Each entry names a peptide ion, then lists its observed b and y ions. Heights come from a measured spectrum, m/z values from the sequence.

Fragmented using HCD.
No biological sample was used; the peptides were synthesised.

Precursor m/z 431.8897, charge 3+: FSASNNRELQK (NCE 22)
147.113, 2 "y1"
235.108, 10 "b2"
275.171, 1 "y2"
388.255, 1 "y3"
393.177, 1 "b4"
394.225, 1 "y6^2"
451.246, 1 "y7^2"
453.707, 1 "b8^2"
494.762, 10 "y8^2"
510.249, 1 "b9^2"
517.298, 1 "y4"
530.281, 81 "y9^2"
573.797, 100 "y10^2"
988.517, 1 "y8"
1019.490, 1 "b9"

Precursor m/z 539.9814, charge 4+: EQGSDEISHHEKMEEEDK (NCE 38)
147.113, 100 "y1"
258.108, 10 "b2"
262.140, 61 "y2"
391.182, 10 "y3"
520.225, 16 "y4"
587.756, 44 "y9^2"
649.268, 37 "y5"
656.285, 12 "y10^2"
699.801, 42 "y11^2"
756.343, 37 "y12^2"
780.308, 41 "y6"
820.865, 10 "y13^2"
878.378, 30 "y14^2"
908.403, 14 "y7"
1037.446, 14 "y8"
1174.505, 28 "y9"

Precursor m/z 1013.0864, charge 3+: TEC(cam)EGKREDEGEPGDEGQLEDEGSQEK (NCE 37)
147.113, 22 "y1"
231.098, 50 "b2"
276.155, 22 "y2"
353.147, 7 "b6^2"
391.128, 14 "b3"
404.214, 14 "y3"
491.246, 27 "y4"
548.267, 70 "y5"
553.233, 11 "b9^2"
617.754, 5 "b10^2"
677.310, 75 "y6"
710.786, 20 "b12^2"
759.312, 14 "b13^2"
792.337, 65 "y7"
809.347, 38 "y15^2"
845.336, 24 "b15^2"
861.388, 9 "b7"
921.380, 71 "y8"
938.369, 14 "b17^2"
990.431, 5 "b8"
1002.398, 11 "b18^2"
1034.464, 70 "y9"
1105.458, 36 "b9"
1219.544, 42 "y11"
1234.500, 16 "b10"
1291.522, 15 "b11"
1348.586, 17 "y12"
1420.564, 100 "b12"
1463.613, 6 "y13"
1520.635, 11 "y14"
1617.688, 16 "y15"
1689.666, 6 "b15"

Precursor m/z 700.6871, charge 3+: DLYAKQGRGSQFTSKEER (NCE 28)
229.118, 45 "b2"
304.162, 56 "y2"
375.193, 4 "y6^2"
392.182, 48 "b3"
433.204, 3 "y3"
448.727, 3 "y7^2"
463.219, 17 "b4"
466.751, 5 "b8^2"
512.757, 1 "y8^2"
538.778, 2 "b10^2"
561.299, 5 "y4"
584.783, 2 "y10^2"
591.314, 2 "b5"
602.807, 8 "b11^2"
648.331, 15 "y5"
662.834, 3 "y11^2"
676.341, 6 "b12^2"
691.345, 50 "y12^2"
719.372, 7 "b6"
726.865, 3 "b13^2"
749.379, 13 "y6"
755.374, 85 "y13^2"
770.381, 3 "b14^2"
819.421, 79 "y14^2"
834.429, 4 "b15^2"
854.940, 100 "y15^2"
896.447, 8 "y7"
898.950, 24 "b16^2"
936.472, 61 "y16^2"
963.471, 8 "b17^2"
1168.559, 2 "y10"

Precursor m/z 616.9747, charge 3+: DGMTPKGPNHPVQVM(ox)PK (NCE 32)
147.113, 100 "y1"
244.166, 79 "y2"
304.096, 42 "b3"
405.144, 24 "b4"
407.728, 83 "y7^2"
476.258, 14 "y8^2"
490.269, 12 "y4"
518.237, 35 "b10^2"
566.764, 15 "b11^2"
610.316, 43 "y11^2"
618.328, 45 "y5"
674.364, 13 "y12^2"
717.396, 23 "y6"
722.890, 69 "y13^2"
773.414, 21 "y14^2"
803.379, 13 "b15^2"
814.449, 69 "y7"
898.409, 33 "b9"
1035.468, 29 "b10"

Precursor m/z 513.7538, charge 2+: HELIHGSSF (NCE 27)
166.086, 20 "y1"
253.118, 41 "y2"
267.109, 50 "b2"
315.672, 34 "b5^2"
340.150, 7 "y3"
344.182, 50 "b6^2"
380.193, 17 "b3"
387.698, 100 "b7^2"
397.172, 9 "y4"
431.214, 86 "b8^2"
493.277, 43 "b4"
534.231, 49 "y5"
630.336, 44 "b5"
647.315, 9 "y6"
687.357, 13 "b6"
760.399, 43 "y7"
774.389, 15 "b7"
861.421, 5 "b8"
889.441, 47 "y8"

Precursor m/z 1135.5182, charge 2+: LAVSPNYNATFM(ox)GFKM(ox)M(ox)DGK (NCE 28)
185.128, 7 "b2"
204.134, 6 "y2"
284.197, 5 "b3"
371.229, 12 "b4"
466.197, 4 "y4"
613.232, 7 "y5"
741.327, 5 "y6"
930.468, 5 "b9"
945.417, 7 "y8"
950.407, 100 "y16^2"
993.923, 73 "y17^2"
1033.955, 8 "b18^2"
1043.458, 20 "y18^2"
1078.976, 12 "y19^2"
1092.452, 5 "y9"
1178.584, 5 "b11"
1239.521, 6 "y10"